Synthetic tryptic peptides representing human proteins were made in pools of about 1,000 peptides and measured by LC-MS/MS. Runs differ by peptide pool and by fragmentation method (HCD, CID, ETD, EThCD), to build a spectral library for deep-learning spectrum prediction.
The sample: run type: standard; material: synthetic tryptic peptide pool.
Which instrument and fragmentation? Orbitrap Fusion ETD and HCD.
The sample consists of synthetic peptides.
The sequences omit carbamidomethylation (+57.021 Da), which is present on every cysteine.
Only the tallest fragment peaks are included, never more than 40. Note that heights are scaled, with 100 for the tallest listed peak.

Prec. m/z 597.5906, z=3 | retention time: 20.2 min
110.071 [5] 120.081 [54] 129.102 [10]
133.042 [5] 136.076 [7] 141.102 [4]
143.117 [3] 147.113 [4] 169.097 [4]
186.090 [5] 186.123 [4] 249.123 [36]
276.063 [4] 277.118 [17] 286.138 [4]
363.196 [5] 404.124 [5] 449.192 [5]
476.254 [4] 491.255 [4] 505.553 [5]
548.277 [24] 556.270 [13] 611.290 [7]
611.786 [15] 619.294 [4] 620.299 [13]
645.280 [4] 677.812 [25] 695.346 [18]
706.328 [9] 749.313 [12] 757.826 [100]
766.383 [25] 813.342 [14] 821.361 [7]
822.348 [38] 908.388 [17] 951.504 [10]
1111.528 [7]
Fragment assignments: y3+ +STR (363.196), y4+ +Q (491.255), y5+ +G (548.277), y6+ +F (695.346), y7+ +A (766.383), y9+ +GK (951.504), y9++ (476.254), y10+ +C (1111.528), y10++ (556.270), y11++ +Q (620.299), y12++ +D (677.812), y13++ +C (757.826), y13+++ (505.553), y14++ +E (822.348), b2+ +FE (277.118), y11-H2O++ (611.290), y11-NH3++ (611.786), y14-H2O++ (813.342), a2+ (249.123), internal GQ (186.090), internal GK (186.123), internal CD (276.063), internal CDQ (404.124), imm. F (120.081), imm. C(cam) (133.042)
Assignment: FECDQCGKAFGQSTR, probability 0.95
Modified residues: only the fixed ones
Formula: C73H111N23O26S2
Theoretical neutral mass: 1789.7512 Da
Intensity explained: 82%
Bonds covered: 11 of 14
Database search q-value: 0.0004
Cleavage: one end was not made by the enzyme